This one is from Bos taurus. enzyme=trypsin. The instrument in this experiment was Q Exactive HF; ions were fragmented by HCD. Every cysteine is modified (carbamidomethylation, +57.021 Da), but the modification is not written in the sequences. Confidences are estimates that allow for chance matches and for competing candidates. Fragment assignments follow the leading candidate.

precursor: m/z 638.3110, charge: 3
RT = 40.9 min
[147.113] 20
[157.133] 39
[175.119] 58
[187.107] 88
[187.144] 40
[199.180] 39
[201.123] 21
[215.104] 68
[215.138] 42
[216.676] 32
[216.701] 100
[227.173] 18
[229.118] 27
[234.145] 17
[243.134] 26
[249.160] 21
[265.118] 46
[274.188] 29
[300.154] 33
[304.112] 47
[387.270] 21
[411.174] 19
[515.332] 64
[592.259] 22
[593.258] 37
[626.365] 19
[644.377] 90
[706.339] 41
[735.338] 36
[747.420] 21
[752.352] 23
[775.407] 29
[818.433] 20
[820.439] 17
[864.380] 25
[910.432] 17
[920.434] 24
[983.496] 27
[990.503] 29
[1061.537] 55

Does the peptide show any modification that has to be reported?
Modifications to report: none.

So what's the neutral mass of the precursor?
1911.911 Da. Working: subtract the proton mass 1.00728 from the m/z, then multiply by 3.

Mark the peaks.
157.133 -> a2; 175.119 -> y1; 274.188 -> y2; 300.154 -> b3; 387.270 -> y3; 515.332 -> y4; 626.365 -> y5-H2O; 644.377 -> y5; 752.352 -> b7; 775.407 -> y6; 910.432 -> b9

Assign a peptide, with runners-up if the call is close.
LADSHVESANNMEQLVR
Assignment confidence: very strong, 98%
Not ruled out: none in contention